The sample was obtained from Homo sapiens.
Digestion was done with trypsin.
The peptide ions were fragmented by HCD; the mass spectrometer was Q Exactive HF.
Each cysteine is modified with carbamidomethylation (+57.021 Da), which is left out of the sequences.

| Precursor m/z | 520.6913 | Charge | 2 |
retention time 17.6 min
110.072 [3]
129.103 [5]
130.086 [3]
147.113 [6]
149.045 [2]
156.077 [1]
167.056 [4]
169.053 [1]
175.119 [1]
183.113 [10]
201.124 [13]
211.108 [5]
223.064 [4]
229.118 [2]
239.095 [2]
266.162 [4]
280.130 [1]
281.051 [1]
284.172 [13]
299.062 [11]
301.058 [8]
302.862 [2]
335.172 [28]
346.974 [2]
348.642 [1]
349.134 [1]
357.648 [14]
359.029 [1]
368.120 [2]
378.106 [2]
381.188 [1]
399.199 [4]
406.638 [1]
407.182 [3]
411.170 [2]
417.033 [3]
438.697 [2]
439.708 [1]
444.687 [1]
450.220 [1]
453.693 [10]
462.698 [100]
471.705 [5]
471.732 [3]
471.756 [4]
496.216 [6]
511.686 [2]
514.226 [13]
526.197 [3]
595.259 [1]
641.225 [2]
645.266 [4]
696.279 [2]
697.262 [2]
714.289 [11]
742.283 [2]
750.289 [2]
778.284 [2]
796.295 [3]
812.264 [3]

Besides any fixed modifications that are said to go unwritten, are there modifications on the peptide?
Yes, the peptide carries phosphorylation on S3.

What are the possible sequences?
EVS[Phospho]MDDHK
P(correct): 99%

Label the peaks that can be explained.
110.072 [imm. H], 129.103 [y1-18], 130.086 [y1-17], 147.113 [y1], 201.124 [a2], 211.108 [b2-18], 229.118 [b2], 266.162 [y2-18], 284.172 [y2], 357.648 [y6-98^2], 368.120 [a3], 378.106 [b3-18], 381.188 [y3-18], 399.199 [y3], 406.638 [y6^2], 407.182 [y7-98^2], 471.705 [prec-98^2], 496.216 [y4-18], 511.686 [prec-18^2], 514.226 [y4], 645.266 [y5], 714.289 [y6-98], 796.295 [b7-98], 812.264 [y6]

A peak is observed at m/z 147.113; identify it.
That's y1 at m/z 147.113, in other words the last residue (K), charge 1+.

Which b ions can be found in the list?
b2.

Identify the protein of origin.
Sodium/potassium-transporting ATPase subunit alpha-1 (ATP1A1, P05023), residues 38 to 45.